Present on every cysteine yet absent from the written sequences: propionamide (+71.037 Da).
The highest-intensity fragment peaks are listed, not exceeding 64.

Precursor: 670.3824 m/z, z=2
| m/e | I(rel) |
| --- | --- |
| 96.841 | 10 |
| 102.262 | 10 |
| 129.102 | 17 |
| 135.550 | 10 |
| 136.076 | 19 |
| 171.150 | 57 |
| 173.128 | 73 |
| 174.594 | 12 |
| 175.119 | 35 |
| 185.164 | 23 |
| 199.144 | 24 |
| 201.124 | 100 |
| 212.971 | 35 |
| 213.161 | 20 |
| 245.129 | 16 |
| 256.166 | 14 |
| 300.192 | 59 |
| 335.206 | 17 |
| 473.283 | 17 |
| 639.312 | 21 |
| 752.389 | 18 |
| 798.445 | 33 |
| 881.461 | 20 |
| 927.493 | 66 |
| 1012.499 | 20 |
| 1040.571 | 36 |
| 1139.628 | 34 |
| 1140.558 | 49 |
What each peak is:
m/z 175.119: y1+ +R
m/z 473.283: y4+ +GQL
m/z 335.206: y6++ +PV
m/z 798.445: y7+ +E
m/z 927.493: y8+ +E
m/z 1040.571: y9+ +L
m/z 201.124: b2+ +TV
m/z 300.192: b3+ +V
m/z 173.128: a2+
m/z 171.150: int VV-CO
m/z 185.164: int VL-CO
m/z 199.144: int VV
m/z 213.161: int VL
Proposed peptide: TVVLEEPVGQLR
Confidence: 99%
Next best: none close
PTMs: none | Precursor mass error: -0.3 ppm | Share of listed intensity explained: 65% | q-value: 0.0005 | From protein: Phosphoribosylformylglycinamidine synthase (PFAS, F1N4K1) | Residues: 1026-1037 | Precursor neutral mass: 1338.750 Da | Order taken from the database: T1-V2, P7-V8, G9-L11

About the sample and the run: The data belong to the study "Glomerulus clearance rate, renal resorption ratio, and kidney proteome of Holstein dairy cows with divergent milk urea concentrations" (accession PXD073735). organism=Bos taurus. Recorded for this sample: strain: German Holstein; material: kidney cortex and medulla; medium: total mixed ration, 15% crude protein. Protease for the digest: trypsin. The spectra were recorded on Q Exactive HF.